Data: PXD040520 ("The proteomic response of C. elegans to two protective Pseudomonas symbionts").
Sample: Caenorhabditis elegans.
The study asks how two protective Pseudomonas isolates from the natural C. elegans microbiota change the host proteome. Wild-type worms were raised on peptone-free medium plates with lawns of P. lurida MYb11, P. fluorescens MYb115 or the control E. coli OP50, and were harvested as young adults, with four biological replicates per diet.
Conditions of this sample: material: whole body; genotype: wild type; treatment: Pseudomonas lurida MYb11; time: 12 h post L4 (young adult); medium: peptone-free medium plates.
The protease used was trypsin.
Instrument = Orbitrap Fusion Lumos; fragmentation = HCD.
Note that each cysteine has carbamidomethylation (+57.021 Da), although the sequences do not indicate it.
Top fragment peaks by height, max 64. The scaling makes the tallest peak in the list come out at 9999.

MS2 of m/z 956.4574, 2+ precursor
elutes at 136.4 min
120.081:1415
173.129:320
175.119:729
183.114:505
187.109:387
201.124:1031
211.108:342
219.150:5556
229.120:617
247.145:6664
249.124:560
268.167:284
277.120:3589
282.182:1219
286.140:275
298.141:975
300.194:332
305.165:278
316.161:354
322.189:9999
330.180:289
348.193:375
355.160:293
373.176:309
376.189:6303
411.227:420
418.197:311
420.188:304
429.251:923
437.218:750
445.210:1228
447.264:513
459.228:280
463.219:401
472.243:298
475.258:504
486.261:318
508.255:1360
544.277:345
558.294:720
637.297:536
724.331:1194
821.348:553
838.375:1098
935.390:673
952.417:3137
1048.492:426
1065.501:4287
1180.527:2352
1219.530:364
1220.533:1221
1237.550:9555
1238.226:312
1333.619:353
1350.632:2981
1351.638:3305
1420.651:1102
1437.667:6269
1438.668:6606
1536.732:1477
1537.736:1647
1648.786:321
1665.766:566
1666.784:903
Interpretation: VFEVSLGDLNNSEADFR - 99%
Elemental formula: C83H126N22O30 | Theoretical neutral mass: 1910.9010 Da | Mass error: -0.4 ppm | Explained intensity: 92% | Cleavages seen: 15 of 16 | From protein: Small ribosomal subunit protein eS1 (rps-3A, P48154) | Location: 64-80 | Taxon: Caenorhabditis elegans
Interpreted peaks:
immonium F	120.081
int. SL-CO	173.129
y1+	175.119
int. SL-H2O	183.114
int. VS	187.109
int. SL	201.124
int. EV-H2O	211.108
a2+	219.150
int. EV	229.120
b2+	247.145
int. FE-CO	249.124
int. FE	277.120
int. VSL-H2O	282.182
int. LGD	286.140
int. VSL	300.194
y2-NH3+	305.165
y2+	322.189
a3+	348.193
int. SLGD	373.176
b3+	376.189
y3-NH3+	420.188
y3+	437.218
a4+	447.264
int. FEVS	463.219
b4+	475.258
y4+	508.255
b5-H2O+	544.277
y5+	637.297
y6+	724.331
y7-NH3+	821.348
y7+	838.375
y8-NH3+	935.390
y8+	952.417
y9+	1065.501
y10+	1180.527
y11-H2O+	1219.530
y11-NH3+	1220.533
y11+	1237.550
y12-NH3+	1333.619
y12+	1350.632
y12+ 13C	1351.638
y13-NH3+	1420.651
y13+	1437.667
y13+ 13C	1438.668
y14+	1536.732
y14+ 13C	1537.736
y15+	1665.766